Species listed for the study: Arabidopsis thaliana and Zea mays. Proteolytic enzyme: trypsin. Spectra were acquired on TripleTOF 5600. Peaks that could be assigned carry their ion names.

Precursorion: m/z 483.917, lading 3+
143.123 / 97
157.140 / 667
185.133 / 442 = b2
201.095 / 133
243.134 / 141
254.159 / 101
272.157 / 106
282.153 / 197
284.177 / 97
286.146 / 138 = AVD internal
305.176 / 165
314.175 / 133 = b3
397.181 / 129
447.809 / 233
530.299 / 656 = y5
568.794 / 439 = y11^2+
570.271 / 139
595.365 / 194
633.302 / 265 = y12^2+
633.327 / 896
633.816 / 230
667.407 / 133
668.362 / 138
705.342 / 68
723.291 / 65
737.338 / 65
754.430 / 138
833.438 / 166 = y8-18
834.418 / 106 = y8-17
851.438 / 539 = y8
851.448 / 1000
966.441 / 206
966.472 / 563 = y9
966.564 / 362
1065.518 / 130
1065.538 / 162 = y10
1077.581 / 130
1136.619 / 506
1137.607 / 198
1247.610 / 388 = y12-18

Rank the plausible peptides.
ALEAVDPSHPQGTK
Match probability: 0.99

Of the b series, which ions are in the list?
b2 and b3.

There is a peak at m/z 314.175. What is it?
Ion: b3. m/z: 314.175. Corresponds to the first 3 residues (ALE), charge 1+.

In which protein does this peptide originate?
Caleosin (LOC100285543, A0A1D6JTL2, Zea mays), residues 82 to 95 (not unique: other genes encoding it, 3).

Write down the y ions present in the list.
y5, y8, y9, y10, y11 and y12.